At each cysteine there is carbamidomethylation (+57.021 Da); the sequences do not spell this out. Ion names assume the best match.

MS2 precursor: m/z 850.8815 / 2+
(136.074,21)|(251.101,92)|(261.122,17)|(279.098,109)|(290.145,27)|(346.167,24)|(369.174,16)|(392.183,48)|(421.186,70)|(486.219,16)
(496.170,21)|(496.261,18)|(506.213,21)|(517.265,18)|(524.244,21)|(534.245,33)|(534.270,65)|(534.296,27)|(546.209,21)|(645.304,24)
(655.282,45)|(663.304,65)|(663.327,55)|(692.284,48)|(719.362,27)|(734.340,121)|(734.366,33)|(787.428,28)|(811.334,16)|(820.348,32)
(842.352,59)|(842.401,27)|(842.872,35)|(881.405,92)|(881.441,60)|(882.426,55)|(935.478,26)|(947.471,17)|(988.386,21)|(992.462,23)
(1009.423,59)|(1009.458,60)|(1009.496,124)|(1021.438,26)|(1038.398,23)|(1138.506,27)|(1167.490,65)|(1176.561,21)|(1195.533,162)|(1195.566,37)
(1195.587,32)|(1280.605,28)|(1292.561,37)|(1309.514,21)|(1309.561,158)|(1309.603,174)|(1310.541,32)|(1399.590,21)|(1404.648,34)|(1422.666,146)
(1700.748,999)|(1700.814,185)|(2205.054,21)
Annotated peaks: y_2 +DR = 290.145, y_3 +M = 421.186, y_4 +L = 534.270, y_5 +E = 663.304, y_6 +A = 734.340, y_7 +F = 881.405, y_8 +Q = 1009.458, y_9 +E = 1138.506, y_10 +G = 1195.533, y_11 +N = 1309.603, y_11++ = 655.282, y_12 +I = 1422.666, b_2 +DY = 279.098, b_3 +I = 392.183, b_4 +N = 506.213, b_6 +GE = 692.284, b_7 +Q = 820.348, b_10 +FAE = 1167.490, b_11 +L = 1280.605, y_5-H2O = 645.304, y_8-NH3 = 992.462, y_11-NH3 = 1292.561, y_12-H2O = 1404.648, b_5-NH3 = 546.209, b_9-NH3 = 1021.438, a_2 = 251.101, prec-NH3++ = 842.352, prec = 1700.748, imm(Y) = 136.074
First choice: DYINGEQFAELMDR
Estimated confidence: very strong
PTMs: none; Precursor error: -1.6 ppm

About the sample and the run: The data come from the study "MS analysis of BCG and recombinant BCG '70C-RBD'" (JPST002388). Recorded for this sample: organism: Mycobacterium bovis BCG; medium: Sauton medium; extract: SDS-PAGE gel band, in-gel trypsin digest. The peptides result from digestion with trypsin. The instrument was TripleTOF 5600.